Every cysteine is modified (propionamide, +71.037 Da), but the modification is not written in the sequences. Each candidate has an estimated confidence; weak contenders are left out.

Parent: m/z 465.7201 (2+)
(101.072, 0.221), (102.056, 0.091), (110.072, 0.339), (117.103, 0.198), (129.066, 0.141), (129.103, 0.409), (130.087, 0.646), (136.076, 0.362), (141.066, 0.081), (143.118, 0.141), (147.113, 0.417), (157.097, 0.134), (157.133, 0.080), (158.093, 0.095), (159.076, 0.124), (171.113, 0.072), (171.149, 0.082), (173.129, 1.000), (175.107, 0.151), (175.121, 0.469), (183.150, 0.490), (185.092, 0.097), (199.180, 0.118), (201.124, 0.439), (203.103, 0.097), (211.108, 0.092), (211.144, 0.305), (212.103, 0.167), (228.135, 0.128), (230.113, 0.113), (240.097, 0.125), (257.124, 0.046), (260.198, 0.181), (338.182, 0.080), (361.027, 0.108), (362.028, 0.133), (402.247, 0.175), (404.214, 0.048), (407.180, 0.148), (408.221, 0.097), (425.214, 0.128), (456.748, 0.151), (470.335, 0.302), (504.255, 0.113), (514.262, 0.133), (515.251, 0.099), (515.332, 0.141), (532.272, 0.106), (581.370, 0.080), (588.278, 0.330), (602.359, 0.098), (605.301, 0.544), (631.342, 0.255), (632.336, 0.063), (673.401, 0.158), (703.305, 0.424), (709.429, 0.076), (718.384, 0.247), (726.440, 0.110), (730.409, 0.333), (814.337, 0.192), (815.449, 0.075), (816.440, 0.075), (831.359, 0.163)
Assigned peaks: {"175.121": "y1 +R", "338.182": "y2 +Y", "425.214": "y3 +S", "588.278": "y4 +Y", "703.305": "y5 +D", "831.359": "y6 +Q", "228.135": "b2 +VQ", "158.093": "y1-NH3", "814.337": "y6-NH3", "407.180": "y6-H2O++", "211.108": "b2-NH3", "101.072": "imm(Q)", "136.076": "imm(Y)"}
Peptide: VQDYSYR (firm, 99%)
Modified residues: none | Chemical formula: C41H59N11O14 | Backbone bonds with an ion: 6 of 6 | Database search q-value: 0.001 | Observed mass: 929.426 Da | Order not fixed by the main ion series: none

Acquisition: Digestion was done with trypsin. Measured on Q Exactive.